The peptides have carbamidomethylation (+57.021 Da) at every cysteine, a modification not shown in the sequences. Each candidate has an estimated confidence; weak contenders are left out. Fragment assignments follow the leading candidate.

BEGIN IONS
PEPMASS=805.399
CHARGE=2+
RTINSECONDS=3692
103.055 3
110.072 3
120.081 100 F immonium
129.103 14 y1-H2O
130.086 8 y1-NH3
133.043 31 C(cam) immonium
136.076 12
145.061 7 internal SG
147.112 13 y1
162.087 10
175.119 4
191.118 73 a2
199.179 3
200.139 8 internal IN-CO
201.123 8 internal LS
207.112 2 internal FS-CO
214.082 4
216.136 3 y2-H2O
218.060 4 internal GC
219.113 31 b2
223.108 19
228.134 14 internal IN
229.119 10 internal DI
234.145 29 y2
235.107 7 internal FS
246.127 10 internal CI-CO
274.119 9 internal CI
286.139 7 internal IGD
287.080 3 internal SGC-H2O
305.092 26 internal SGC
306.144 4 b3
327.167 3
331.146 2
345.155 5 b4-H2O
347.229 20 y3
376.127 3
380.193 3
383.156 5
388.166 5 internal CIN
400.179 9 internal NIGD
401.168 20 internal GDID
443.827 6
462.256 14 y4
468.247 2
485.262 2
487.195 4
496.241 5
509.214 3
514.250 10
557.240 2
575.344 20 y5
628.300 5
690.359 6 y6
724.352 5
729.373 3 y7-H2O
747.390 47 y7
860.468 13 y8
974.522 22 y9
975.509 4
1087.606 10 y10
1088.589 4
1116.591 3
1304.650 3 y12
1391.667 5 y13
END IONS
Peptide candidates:
1) AFSGCINIGDIDLSK (99%)
PTMs: only the fixed ones; Cleavages seen: 12 of 14; Order not shown by the fragments: A1-F2, G4-C5

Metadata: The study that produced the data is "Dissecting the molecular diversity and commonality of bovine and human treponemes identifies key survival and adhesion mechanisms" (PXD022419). Sample details: material: cell pellet. The proteins underwent trypsin digestion. Analysis was carried out on Q Exactive.